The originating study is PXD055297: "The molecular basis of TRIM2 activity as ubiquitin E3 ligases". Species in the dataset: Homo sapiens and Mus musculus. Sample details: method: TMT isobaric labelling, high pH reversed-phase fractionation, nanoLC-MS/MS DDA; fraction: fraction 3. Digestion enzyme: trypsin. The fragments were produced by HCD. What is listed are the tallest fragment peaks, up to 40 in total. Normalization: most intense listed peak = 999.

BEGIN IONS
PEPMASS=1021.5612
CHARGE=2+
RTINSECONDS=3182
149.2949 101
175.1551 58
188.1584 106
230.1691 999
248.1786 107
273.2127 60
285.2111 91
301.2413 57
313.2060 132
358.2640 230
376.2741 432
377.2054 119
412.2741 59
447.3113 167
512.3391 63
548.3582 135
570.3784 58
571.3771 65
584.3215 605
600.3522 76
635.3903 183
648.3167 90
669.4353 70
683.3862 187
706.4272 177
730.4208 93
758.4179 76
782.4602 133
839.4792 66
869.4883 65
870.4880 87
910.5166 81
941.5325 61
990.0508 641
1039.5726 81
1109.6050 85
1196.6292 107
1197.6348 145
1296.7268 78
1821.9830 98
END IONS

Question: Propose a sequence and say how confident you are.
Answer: [+229.1629]-M[+15.9949]VGDVVGAQAYASTAK[+229.1629], strong

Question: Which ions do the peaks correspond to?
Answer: 376.27 -> y1; 447.31 -> y2; 548.36 -> y3; 635.39 -> y4; 706.43 -> y5; 869.49 -> y6; 377.21 -> b1; 648.32 -> b4; 358.26 -> y1-H2O; 412.27 -> b2-CH4SO; 584.32 -> b4-CH4SO; 683.39 -> b5-CH4SO; 782.46 -> b6-CH4SO; 839.48 -> b7-CH4SO; 910.52 -> b8-CH4SO; 1109.61 -> b10-CH4SO; 230.17 -> whole tag

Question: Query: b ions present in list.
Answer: b1 and b4.

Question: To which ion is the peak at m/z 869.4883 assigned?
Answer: The m/z 869.4883 peak is y6, meaning the last 6 residues (YASTAK), charge 1+.